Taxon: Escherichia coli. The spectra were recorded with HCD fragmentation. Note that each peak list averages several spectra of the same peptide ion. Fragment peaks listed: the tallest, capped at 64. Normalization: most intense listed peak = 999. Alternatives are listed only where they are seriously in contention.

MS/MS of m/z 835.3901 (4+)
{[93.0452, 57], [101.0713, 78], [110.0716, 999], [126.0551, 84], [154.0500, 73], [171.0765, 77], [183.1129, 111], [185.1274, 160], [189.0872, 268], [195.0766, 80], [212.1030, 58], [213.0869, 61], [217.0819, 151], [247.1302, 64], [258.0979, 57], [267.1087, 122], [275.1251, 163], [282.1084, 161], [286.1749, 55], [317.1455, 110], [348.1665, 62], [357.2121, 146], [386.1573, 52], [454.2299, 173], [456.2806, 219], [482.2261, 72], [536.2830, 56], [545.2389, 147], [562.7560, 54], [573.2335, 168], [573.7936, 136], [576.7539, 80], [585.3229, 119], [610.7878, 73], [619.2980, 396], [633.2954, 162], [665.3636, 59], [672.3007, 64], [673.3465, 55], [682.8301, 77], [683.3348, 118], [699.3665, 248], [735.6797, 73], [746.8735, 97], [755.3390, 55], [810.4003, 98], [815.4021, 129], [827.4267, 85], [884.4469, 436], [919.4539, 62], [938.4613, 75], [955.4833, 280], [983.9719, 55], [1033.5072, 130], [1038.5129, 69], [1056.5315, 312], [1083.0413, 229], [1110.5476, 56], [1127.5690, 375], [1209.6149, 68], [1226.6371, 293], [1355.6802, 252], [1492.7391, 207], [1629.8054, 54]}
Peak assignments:
- 101.0713: immonium Q
- 110.0716: immonium H
- 275.1251: y(2)-NH3
- 815.4021: y(7)-H2O
Candidate: MC[+15.9949]LVM[+15.9949]EQMGLVVEAHHHEVATAGQNEVATR[+15.9949] (prob. 0.25) or MC[+15.9949]LVMEQM[+15.9949]GLVVEAHHHEVATAGQNEVATR[+15.9949] (prob. 0.20) or M[+15.9949]C[+15.9949]LVMEQMGLVVEAHHHEVATAGQNEVATR[+15.9949] (prob. 0.05)
Localization is not certain.